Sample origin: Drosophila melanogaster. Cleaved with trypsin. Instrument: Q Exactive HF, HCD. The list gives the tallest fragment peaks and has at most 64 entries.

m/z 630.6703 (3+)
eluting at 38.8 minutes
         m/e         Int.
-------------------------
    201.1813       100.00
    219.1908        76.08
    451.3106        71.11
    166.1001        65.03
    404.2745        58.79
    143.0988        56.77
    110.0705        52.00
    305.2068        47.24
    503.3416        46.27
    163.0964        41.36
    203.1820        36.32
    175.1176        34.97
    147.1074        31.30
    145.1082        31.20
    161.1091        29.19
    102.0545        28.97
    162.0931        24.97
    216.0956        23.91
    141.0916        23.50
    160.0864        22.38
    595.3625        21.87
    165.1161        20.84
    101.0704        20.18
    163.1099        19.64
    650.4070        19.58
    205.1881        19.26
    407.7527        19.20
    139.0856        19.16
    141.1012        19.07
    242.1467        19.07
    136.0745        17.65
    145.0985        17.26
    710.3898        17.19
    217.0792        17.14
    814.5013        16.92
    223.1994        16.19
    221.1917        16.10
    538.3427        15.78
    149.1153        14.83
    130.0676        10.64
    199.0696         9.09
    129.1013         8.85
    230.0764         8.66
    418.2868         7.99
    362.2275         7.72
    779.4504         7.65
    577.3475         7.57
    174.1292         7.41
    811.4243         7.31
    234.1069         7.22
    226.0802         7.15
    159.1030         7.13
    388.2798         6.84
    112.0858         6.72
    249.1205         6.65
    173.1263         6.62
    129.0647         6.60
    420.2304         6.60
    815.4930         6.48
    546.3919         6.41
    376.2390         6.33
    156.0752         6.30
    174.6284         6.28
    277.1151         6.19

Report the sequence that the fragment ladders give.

The precursor has m/z 630.6703 and charge 3+, which gives a neutral mass of 1888.989 Da.

Stepping through the y ions from the C-terminus, beginning from water plus a proton (19.018):
y1 451.3106: +432.2928 = K(+304.21)
y2 538.3427: +87.0321 = S
y3 595.3625: +57.0198 = G
y4 710.3898: +115.0273 = D
The last y ion falls 1179.61 short of MH+, which corresponds to a gap, not read here

b series, read from the N-terminus, beginning at a proton (1.007):
b1 404.2745: +403.2672 = V with the terminal +304.21
b2 503.3416: +99.0671 = V
b3 650.4070: +147.0654 = F
b4 779.4504: +129.0434 = E

From b 779.4504, y 710.3898 and the neutral mass: 401.16 = a gap, not read here

These steps get as far as (itraq8)-VVFE(401.16 Da)DGSK(itraq8), leaving the gaps open.

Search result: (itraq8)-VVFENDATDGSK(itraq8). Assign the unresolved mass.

401.16 = NDAT (calculated 401.155)
Whole peptide: calculated 1888.999 Da, measured 1888.989.

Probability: 99%
Fragment ions: 451.3106 is y1, 404.2745 is b1, 305.2068 is whole tag, 503.3416 is b2, 102.0545 is imm. E, 595.3625 is y3, 650.4070 is b3, 710.3898 is y4, 538.3427 is y2, 779.4504 is b4, 577.3475 is y3-H2O